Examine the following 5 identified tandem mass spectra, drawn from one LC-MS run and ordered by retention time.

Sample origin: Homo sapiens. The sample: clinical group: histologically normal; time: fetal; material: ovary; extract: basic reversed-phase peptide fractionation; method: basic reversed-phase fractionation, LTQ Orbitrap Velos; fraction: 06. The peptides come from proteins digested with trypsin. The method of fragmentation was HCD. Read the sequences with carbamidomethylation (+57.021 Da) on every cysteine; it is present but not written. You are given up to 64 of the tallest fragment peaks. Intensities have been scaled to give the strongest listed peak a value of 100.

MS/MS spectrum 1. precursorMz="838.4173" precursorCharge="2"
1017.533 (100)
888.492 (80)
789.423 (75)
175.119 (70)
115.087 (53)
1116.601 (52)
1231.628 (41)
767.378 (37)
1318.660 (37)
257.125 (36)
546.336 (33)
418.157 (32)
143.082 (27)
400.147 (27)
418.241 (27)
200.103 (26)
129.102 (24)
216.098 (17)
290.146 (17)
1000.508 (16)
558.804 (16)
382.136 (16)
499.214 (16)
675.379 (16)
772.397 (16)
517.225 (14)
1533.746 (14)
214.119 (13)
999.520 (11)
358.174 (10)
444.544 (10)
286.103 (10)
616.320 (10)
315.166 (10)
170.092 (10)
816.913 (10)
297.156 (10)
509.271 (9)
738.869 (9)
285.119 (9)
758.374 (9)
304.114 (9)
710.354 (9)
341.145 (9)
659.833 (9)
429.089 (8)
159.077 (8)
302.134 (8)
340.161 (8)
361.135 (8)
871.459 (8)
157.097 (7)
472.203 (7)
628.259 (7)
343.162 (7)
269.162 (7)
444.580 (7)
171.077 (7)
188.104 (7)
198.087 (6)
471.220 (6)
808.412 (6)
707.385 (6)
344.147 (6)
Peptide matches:
* [Carbamyl]-VGGTSDVEVNEKKDR (99%)
Mods: carbamylation on the N-terminus
Backbone bonds with an ion: 14 of 14
Protein's organism: Homo sapiens
Precursor neutral mass: 1674.820 Da
Fragment assignments:
- 175.119: y1
- 290.146: y2
- 418.241: y3
- 546.336: y4
- 675.379: y5
- 789.423: y6
- 888.492: y7
- 1017.533: y8
- 509.271: y8²⁺
- 1116.601: y9
- 558.804: y9²⁺
- 1231.628: y10
- 616.320: y10²⁺
- 1318.660: y11
- 659.833: y11²⁺
- 710.354: y12²⁺
- 738.869: y13²⁺
- 1533.746: y14
- 767.378: y14²⁺
- 143.082: b1
- 200.103: b2
- 257.125: b3
- 358.174: b4
- 772.397: y6-NH3
- 871.459: y7-NH3
- 999.520: y8-H2O
- 1000.508: y8-NH3
- 758.374: y14-H2O²⁺
- 340.161: b4-H2O
- 115.087: a1
- 159.077: internal GT
- 198.087: internal GGT-H2O
- 214.119: internal VN
- 216.098: internal GGT
- 286.103: internal TSD-H2O
- 302.134: internal SDV
- 304.114: internal TSD
- 343.162: internal EVN
- 344.147: internal DVE
- 361.135: internal GTSD
- 472.203: internal EVNE

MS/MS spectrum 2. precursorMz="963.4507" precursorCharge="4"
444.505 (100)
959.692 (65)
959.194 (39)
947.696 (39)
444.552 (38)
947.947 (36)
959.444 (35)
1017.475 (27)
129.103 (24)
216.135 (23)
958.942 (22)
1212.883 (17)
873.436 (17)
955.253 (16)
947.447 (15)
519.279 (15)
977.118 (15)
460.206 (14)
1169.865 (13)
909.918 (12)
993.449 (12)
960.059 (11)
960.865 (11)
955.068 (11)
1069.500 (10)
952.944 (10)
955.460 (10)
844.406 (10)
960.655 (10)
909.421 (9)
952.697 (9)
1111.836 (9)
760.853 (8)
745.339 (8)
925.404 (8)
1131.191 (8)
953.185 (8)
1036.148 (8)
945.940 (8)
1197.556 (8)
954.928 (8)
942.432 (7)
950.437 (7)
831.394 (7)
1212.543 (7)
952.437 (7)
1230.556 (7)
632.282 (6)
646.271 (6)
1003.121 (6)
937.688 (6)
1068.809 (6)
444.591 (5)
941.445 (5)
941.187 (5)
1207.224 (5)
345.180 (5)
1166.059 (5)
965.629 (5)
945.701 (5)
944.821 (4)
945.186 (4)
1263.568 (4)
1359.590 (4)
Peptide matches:
* SKEDGEVVQEEEVCAKPSVTEEKNM[Oxidation]EPEQPSTSK (90%)
Mods: oxidation on M25
Backbone bonds with an ion: 15 of 33
Protein's organism: Homo sapiens
Precursor neutral mass: 3849.774 Da
Fragment assignments:
- 519.279: y5
- 873.436: y8
- 1263.568: y11
- 632.282: y11²⁺
- 760.853: y13²⁺
- 1017.475: y18²⁺
- 831.394: y22³⁺
- 1003.121: y26³⁺
- 1036.148: y27³⁺
- 1131.191: y30³⁺
- 1212.543: y32³⁺
- 216.135: b2
- 345.180: b3
- 460.206: b4
- 646.271: b6
- 745.339: b7
- 844.406: b8
- 1230.556: b11
- 1359.590: b12
- 909.421: b16²⁺
- 950.437: b25³⁺
- 993.449: b26³⁺
- 1068.809: b28³⁺
- 129.103: y1-H2O
- 947.447: precursor-CH4SO⁴⁺
- 958.942: precursor-H2O⁴⁺
- 959.194: precursor-NH3⁴⁺
- 909.918: b16²⁺ 13C
- 947.696: precursor-CH4SO⁴⁺ 13C
- 947.947: precursor-CH4SO⁴⁺ 13C2
- 959.444: precursor-NH3⁴⁺ 13C
- 959.692: precursor-NH3⁴⁺ 13C2
- 1212.883: y32³⁺ 13C

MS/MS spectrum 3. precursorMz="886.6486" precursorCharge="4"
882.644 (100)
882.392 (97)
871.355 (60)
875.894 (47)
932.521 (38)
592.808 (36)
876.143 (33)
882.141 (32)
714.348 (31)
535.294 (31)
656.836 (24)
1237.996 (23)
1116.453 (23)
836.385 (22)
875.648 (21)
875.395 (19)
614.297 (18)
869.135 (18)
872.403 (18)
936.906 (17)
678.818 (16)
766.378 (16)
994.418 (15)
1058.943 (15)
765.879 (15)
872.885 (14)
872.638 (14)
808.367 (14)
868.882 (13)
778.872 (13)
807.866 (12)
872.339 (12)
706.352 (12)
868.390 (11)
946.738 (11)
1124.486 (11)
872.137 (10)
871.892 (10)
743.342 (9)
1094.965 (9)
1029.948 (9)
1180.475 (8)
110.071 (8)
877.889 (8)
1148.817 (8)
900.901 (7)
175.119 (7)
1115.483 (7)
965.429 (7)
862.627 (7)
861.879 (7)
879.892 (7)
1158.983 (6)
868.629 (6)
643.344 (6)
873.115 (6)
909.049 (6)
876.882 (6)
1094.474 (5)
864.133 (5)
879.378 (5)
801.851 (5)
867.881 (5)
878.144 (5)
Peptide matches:
* VTSFRDLIHDQDEDEEEEEGQRFYAGGSER (99%)
Mods: none
Backbone bonds with an ion: 16 of 29
Protein's organism: Homo sapiens
Precursor neutral mass: 3542.565 Da
Fragment assignments:
- 175.119: y1
- 614.297: y11²⁺
- 678.818: y12²⁺
- 743.342: y13²⁺
- 807.866: y14²⁺
- 936.906: y16²⁺
- 994.418: y17²⁺
- 1058.943: y18²⁺
- 1116.453: y19²⁺
- 1180.475: y20²⁺
- 1237.996: y21²⁺
- 871.355: y22³⁺
- 909.049: y23³⁺
- 946.738: y24³⁺
- 861.879: y29⁴⁺
- 706.352: b6
- 932.521: b8
- 535.294: b9²⁺
- 592.808: b10²⁺
- 656.836: b11²⁺
- 714.348: b12²⁺
- 778.872: b13²⁺
- 836.385: b14²⁺
- 900.901: b15²⁺
- 965.429: b16²⁺
- 1029.948: b17²⁺
- 1094.474: b18²⁺
- 1158.983: b19²⁺
- 868.390: y8-H2O
- 882.141: precursor-H2O⁴⁺
- 882.392: precursor-NH3⁴⁺
- 110.071: immonium H
- 808.367: y14²⁺ 13C
- 882.644: precursor-NH3⁴⁺ 13C

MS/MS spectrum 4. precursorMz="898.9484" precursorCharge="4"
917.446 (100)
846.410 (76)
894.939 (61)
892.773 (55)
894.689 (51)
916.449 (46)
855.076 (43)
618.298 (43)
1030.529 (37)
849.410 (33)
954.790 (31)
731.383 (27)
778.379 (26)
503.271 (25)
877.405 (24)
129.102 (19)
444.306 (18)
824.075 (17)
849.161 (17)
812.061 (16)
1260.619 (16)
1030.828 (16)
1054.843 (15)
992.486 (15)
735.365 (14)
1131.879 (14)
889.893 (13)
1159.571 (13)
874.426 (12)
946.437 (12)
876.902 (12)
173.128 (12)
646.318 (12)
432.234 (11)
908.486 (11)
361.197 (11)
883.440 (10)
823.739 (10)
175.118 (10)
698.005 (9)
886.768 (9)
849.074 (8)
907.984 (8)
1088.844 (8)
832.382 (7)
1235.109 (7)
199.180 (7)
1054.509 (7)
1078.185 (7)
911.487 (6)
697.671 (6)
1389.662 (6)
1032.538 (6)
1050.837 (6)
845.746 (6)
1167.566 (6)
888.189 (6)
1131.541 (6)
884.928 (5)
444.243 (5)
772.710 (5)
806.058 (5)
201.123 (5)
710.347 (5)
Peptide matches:
* SIKDSEKQCSKQEDDIKALETELADLDAAWR (99%)
Mods: only the fixed ones
Backbone bonds with an ion: 21 of 30
Protein's organism: Homo sapiens
Precursor neutral mass: 3591.764 Da
Fragment assignments:
- 175.118: y1
- 361.197: y2
- 432.234: y3
- 503.271: y4
- 618.298: y5
- 731.383: y6
- 846.410: y7
- 917.446: y8
- 1030.529: y9
- 1159.571: y10
- 1260.619: y11
- 1389.662: y12
- 907.984: y16²⁺
- 1088.844: y28³⁺
- 1131.541: y29³⁺
- 201.123: b2
- 444.243: b4
- 646.318: b11²⁺
- 710.347: b12²⁺
- 832.382: b14²⁺
- 889.893: b15²⁺
- 946.437: b16²⁺
- 697.671: b18³⁺
- 735.365: b19³⁺
- 778.379: b20³⁺
- 812.061: b21³⁺
- 855.076: b22³⁺
- 892.773: b23³⁺
- 916.449: b24³⁺
- 954.790: b25³⁺
- 992.486: b26³⁺
- 1030.828: b27³⁺
- 1054.509: b28³⁺
- 1078.185: b29³⁺
- 173.128: a2
- 894.689: precursor-NH3⁴⁺
- 698.005: b18³⁺ 13C
- 894.939: precursor-NH3⁴⁺ 13C
- 908.486: y16²⁺ 13C
- 1054.843: b28³⁺ 13C
- 1131.879: y29³⁺ 13C

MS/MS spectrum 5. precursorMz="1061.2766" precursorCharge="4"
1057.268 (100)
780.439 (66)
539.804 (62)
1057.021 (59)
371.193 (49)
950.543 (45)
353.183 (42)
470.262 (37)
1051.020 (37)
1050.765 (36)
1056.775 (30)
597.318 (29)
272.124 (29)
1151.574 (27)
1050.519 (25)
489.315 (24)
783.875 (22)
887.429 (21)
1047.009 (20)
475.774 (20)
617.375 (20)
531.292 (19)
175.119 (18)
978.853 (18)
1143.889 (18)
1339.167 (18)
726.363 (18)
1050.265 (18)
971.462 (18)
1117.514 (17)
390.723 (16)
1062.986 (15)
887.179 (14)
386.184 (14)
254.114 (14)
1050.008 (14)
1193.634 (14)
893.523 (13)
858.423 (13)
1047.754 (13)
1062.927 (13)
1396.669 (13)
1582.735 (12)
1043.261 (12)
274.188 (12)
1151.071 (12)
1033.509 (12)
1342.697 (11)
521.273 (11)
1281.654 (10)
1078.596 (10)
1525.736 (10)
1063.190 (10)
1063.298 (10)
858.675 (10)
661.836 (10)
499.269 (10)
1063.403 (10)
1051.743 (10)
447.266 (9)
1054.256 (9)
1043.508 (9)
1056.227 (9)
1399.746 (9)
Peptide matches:
* [Acetyl]-AGTVVLDDVELREAQRDYLDFLDDEEDQGIYQSKVR (90%)
Mods: acetylation on the N-terminus
Backbone bonds with an ion: 17 of 35
Protein's organism: Homo sapiens
Precursor neutral mass: 4241.077 Da
Fragment assignments:
- 175.119: y1
- 274.188: y2
- 489.315: y4
- 617.375: y5
- 780.439: y6
- 390.723: y6²⁺
- 893.523: y7
- 447.266: y7²⁺
- 950.543: y8
- 475.774: y8²⁺
- 1078.596: y9
- 539.804: y9²⁺
- 1193.634: y10
- 597.318: y10²⁺
- 661.836: y11²⁺
- 726.363: y12²⁺
- 783.875: y13²⁺
- 971.462: y16²⁺
- 1143.889: y28³⁺
- 272.124: b3
- 371.193: b4
- 470.262: b5
- 1151.071: b20²⁺
- 1582.735: b27²⁺
- 531.292: y9-NH3²⁺
- 254.114: b3-H2O
- 353.183: b4-H2O
- 1056.775: precursor-H2O⁴⁺
- 1057.021: precursor-NH3⁴⁺
- 1057.268: precursor-NH3⁴⁺ 13C
- 1151.574: b20²⁺ 13C